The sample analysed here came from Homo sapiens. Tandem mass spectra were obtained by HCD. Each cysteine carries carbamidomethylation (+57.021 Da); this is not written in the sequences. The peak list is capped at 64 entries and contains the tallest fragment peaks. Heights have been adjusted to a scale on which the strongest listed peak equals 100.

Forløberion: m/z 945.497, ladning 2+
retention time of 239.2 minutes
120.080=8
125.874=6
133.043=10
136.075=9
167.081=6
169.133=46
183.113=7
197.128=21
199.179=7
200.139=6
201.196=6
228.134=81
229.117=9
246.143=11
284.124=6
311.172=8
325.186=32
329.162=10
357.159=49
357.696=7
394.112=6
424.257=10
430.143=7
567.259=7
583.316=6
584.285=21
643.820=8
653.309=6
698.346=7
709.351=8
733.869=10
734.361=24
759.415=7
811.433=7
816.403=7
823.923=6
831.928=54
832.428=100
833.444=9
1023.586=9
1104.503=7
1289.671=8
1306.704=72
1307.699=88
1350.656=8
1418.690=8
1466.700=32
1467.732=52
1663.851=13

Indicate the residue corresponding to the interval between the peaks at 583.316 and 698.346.
Subtraction gives 115.030, which matches the residue mass of aspartate (D) (115.027).

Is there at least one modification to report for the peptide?
No modifications to list.

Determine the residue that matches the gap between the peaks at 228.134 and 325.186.
gap=97.052; residue=proline (P); residue mass=97.053

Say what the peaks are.
133.043 [C(cam) immonium] | 200.139 [a2] | 228.134 [b2] | 229.117 [y2-NH3] | 246.143 [y2] | 284.124 [PAD internal] | 311.172 [NPV internal] | 325.186 [b3] | 357.159 [PVC internal] | 424.257 [b4] | 567.259 [b5-NH3] | 583.316 [y5] | 584.285 [b5] | 698.346 [y6] | 733.869 [y13++] | 734.361 [b7-H2O] | 811.433 [y7] | 831.928 [y15++] | 832.428 [y15++ isotope] | 1023.586 [y9] | 1289.671 [b12-H2O] | 1306.704 [y12] | 1307.699 [y12 isotope]

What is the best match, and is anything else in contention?
INPVCPADLVIDHSIQV [99%]

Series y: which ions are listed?
y2, y5, y6, y7, y9, y12, y13 and y15.

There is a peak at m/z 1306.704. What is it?
Peak m/z 1306.704 -> y12: the last 12 residues (PADLVIDHSIQV), charge 1+.